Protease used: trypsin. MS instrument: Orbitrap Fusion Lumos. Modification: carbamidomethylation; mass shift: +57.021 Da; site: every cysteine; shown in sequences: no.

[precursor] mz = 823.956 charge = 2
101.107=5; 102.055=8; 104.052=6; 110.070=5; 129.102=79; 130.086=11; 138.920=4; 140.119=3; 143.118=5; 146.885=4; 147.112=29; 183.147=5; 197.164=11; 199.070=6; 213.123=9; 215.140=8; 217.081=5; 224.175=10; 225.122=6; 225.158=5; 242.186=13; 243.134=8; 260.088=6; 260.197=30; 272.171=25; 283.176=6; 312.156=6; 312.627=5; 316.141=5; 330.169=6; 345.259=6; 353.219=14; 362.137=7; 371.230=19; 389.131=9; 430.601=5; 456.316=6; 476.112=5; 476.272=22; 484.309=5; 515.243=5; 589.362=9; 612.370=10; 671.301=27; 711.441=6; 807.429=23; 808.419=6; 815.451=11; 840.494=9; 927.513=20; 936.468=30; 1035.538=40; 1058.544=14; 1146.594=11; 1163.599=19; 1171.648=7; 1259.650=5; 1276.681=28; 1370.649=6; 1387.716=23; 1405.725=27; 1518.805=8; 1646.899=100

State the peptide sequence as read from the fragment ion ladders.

The precursor at m/z 823.956, charge 2+, has a neutral mass of 1645.897 Da.

y series, C-terminal residue first, counted from water plus a proton (19.018):
y1 147.112: +128.094 = K
y2 260.197: +113.085 = L/I
y4 476.272: +216.075 = maybe D + T, or E + S; order not shown
y5 589.362: +113.090 = L/I
y7 807.429: +218.067 = maybe A + M(+15.99), or M + S; order not shown
y8 936.468: +129.039 = E
y9 1035.538: +99.070 = V
y10 1163.599: +128.061 = Q
y11 1276.681: +113.082 = L/I
y12 1405.725: +129.044 = E
y13 1518.805: +113.080 = L/I
From the last y ion to the whole peptide (MH+): 128.10 = K

In the b series, reading runs from the N-terminus and begins at a proton (1.007):
b2 242.186: +241.179 = maybe K + L/I; order not shown
b3 371.230: +129.044 = E
b4 484.309: +113.079 = L/I
b5 612.370: +128.061 = Q
b6 711.441: +99.071 = V
b8 927.513: +216.072 = maybe D + T, or E + S; order not shown
b9 1058.544: +131.031 = M
b? 1387.716: +329.172 = a gap (residues unknown)
Interval from the last b ion to the full peptide (MH+ less H2O): 241.18 = maybe K + L/I; order not shown

Given the precursor mass, the b ion at 927.513 and the y ion at 807.429 break bonds that are 87.03 apart: S

So far the sequence reads KLELQVESML{216.075}LK, with masses in place of the unread parts. L stands for leucine or isoleucine, which have the same mass.

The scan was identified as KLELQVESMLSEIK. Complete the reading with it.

SE weighs 216.075, for the gap of 216.075.
Peptide mass: 1645.896 Da (calculated).

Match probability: 99%
Interpreted peaks:
* 147.11 = y(1) +K
* 260.20 = y(2) +I
* 476.27 = y(4) +SE
* 589.36 = y(5) +L
* 807.43 = y(7) +SM
* 936.47 = y(8) +E
* 1035.54 = y(9) +V
* 1163.60 = y(10) +Q
* 1276.68 = y(11) +L
* 1405.73 = y(12) +E
* 1518.81 = y(13) +L
* 242.19 = b(2) +KL
* 371.23 = b(3) +E
* 484.31 = b(4) +L
* 612.37 = b(5) +Q
* 711.44 = b(6) +V
* 927.51 = b(8) +ES
* 1058.54 = b(9) +M
* 1171.65 = b(10) +L
* 1387.72 = b(12) +SE
* 129.10 = y(1)-H2O
* 130.09 = y(1)-NH3
* 1259.65 = y(11)-NH3
* 224.18 = b(2)-H2O
* 225.16 = b(2)-NH3
* 353.22 = b(3)-H2O
* 101.11 = a(1)
* 456.32 = a(4)
* 815.45 = parent-NH3++
* 1646.90 = parent
* 199.07 = internal ES-H2O
* 215.14 = internal LE-CO
* 217.08 = internal ES
* 225.12 = internal LE-H2O
* 243.13 = internal LE
* 102.06 = immonium E
* 104.05 = immonium M